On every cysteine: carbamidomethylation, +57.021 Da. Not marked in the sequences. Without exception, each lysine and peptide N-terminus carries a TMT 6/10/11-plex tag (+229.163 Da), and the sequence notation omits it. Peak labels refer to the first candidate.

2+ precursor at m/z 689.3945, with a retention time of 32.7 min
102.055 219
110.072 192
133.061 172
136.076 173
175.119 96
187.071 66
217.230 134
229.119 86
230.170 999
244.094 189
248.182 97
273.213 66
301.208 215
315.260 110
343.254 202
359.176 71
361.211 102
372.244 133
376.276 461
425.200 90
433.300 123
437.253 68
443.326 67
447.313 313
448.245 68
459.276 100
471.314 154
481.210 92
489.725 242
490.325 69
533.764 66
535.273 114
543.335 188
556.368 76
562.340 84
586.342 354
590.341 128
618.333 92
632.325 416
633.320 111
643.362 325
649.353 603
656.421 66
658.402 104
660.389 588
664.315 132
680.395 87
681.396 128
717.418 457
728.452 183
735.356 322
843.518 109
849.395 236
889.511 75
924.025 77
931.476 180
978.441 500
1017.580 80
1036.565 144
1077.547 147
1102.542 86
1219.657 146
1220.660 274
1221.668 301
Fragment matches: 230.17 cleaved tag, 361.21 b1+, 376.28 y1+, 447.31 y2+, 448.25 b2+, 535.27 b3+, 562.34 y3+, 632.33 b4+, 680.40 prec-H2O++, 728.45 y5-H2O+, 843.52 y6+, 931.48 b7+, 1017.58 y8+
Ranked matches:
* MSSPLADAK | near certain, 99%
Modifications: only the fixed ones
Share of listed intensity explained: 26%
From protein: Nuclear pore complex protein Nup153 (Nup153, P49791)
Residues: 319-327
Taxon: Rattus norvegicus
Measured neutral mass: 1376.774 Da
Order taken from the database: L5-A6

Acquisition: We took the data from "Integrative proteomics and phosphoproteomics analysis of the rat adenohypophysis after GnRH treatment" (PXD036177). The sample was prepared from Rattus norvegicus. Conditions of this sample: material: adenohypophysis; multiplexed conditions: negative control and GnRH (gonadorelin) treated. The sample was digested using trypsin. Instrument used: Q Exactive HF. Fragmentation used: HCD.